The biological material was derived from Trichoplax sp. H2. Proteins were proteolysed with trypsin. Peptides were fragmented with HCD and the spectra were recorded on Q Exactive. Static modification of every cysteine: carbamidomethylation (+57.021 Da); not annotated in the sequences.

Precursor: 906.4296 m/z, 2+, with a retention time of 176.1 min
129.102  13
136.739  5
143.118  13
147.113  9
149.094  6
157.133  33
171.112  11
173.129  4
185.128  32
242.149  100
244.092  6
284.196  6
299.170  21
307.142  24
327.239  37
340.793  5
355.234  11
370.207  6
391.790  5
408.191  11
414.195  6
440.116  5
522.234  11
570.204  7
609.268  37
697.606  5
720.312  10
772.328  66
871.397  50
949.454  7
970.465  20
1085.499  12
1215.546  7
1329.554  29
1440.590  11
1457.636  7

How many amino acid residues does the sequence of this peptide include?
It has 16 residues.

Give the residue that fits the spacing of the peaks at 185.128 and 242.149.
The observed gap, 57.021, agrees with the residue mass of glycine (G), 57.021.

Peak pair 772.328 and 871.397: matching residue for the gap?
The interval measures 99.069 and matches valine (V), residue mass 99.068.

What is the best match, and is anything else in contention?
ALGLQDEDVVYSNTCK, 99%

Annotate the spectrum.
129.102 is y1-H2O, 143.118 is LG-CO internal, 147.113 is y1, 157.133 is a2, 171.112 is LG internal, 185.128 is b2, 242.149 is b3, 244.092 is QD internal, 284.196 is LGL internal, 299.170 is GLQ internal, 307.142 is y2, 327.239 is a4, 355.234 is b4, 408.191 is y3, 414.195 is GLQD internal, 522.234 is y4, 609.268 is y5, 720.312 is y12-H2O^2, 772.328 is y6, 871.397 is y7, 970.465 is y8, 1085.499 is y9, 1329.554 is y11, 1440.590 is y12-NH3

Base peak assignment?
m/z 242.149 is due to b3, that is, the first 3 residues (ALG), charge 1+.